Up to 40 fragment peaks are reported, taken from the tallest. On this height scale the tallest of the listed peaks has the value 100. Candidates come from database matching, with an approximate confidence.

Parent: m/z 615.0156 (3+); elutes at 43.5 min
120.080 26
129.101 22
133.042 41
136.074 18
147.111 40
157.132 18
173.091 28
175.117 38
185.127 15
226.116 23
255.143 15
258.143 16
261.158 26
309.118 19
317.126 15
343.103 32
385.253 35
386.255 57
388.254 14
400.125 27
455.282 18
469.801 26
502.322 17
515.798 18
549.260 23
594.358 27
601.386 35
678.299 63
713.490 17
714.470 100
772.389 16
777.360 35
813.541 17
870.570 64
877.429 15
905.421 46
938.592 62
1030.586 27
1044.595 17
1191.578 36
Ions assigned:
mz,ion
147.11,y1 +K
388.25,y3 +LQ
713.49,y6 +LVL
938.59,y8 +PQ
469.80,y8(2+)
549.26,b4
678.30,b5 +E
777.36,b6 +V
905.42,b7 +Q
129.10,y1-H2O
258.14,y2-NH3
877.43,a7
120.08,imm. F
Rank 1: RFNMEVQPQLVLLQK (0.99)
Calculated monoisotopic mass: 1842.0186 Da | Precursor error: +3.5 ppm | Intensity explained: 34% | Bond coverage: 7 of 14 | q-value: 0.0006 | Neutral mass: 1842.025 Da | Order taken from the database: R1-M4, P8-Q9, L10-L12, L13-Q14

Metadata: Peptides were generated by digestion with trypsin. Tandem mass spectra were obtained on Orbitrap Exploris 480 by means of HCD fragmentation.